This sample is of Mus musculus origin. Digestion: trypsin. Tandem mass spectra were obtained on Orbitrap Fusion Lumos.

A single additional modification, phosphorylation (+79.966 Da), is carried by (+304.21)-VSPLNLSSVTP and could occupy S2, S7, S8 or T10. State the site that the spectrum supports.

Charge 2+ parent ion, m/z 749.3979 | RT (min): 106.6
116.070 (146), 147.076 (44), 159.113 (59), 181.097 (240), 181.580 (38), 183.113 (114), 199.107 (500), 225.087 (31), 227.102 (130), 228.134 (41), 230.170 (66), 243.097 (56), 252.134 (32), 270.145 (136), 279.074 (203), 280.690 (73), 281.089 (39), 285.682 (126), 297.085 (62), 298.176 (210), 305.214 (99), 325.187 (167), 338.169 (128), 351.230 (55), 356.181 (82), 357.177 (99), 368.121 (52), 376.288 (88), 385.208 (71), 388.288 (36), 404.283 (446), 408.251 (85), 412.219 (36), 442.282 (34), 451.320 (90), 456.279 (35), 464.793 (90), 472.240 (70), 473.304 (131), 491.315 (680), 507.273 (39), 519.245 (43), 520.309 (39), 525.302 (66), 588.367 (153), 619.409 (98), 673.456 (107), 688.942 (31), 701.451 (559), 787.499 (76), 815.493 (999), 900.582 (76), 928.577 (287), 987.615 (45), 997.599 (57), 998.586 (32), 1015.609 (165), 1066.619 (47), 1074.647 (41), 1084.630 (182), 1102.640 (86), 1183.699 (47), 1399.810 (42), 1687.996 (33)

What is seen for y2 at 297.085 and b8 at 1102.640 fits T10 and does not fit S8. Compatible with y2 at 297.085, b7 at 1015.609 and b8 at 1102.640: T10. Not compatible: S7. The modification must be on T10, not on S2, to fit b2 at 491.315, b4 at 701.451 and b5 at 815.493. T10 carries the modification: (+304.21)-VSPLNLSSVT(+79.97)P.

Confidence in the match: 99%
Peak annotations: 815.493 [b5], 491.315 [b2], 701.451 [b4], 199.107 [y2-H3PO4], 404.283 [b1], 928.577 [b6], 298.176 [y3-H3PO4], 279.074 [y2-H2O], 1084.630 [b8-H2O], 325.187 [internal PLN], 1015.609 [b7], 588.367 [b3], 116.070 [y1], 473.304 [b2-H2O], 673.456 [a4], 305.214 [cleaved tag], 376.288 [a1], 1102.640 [b8], 900.582 [a6], 787.499 [a5], 385.208 [y4-H3PO4], 472.240 [y5-H3PO4], 525.302 [internal PLNLS], 297.085 [y2], 997.599 [b7-H2O], 368.121 [internal SVT(+79.97)], 1183.699 [b9-H2O], 987.615 [a7], 1074.647 [a8], 228.134 [internal LN], 281.089 [internal VT(+79.97)], 412.219 [internal SPLN], 998.586 [b7-NH3]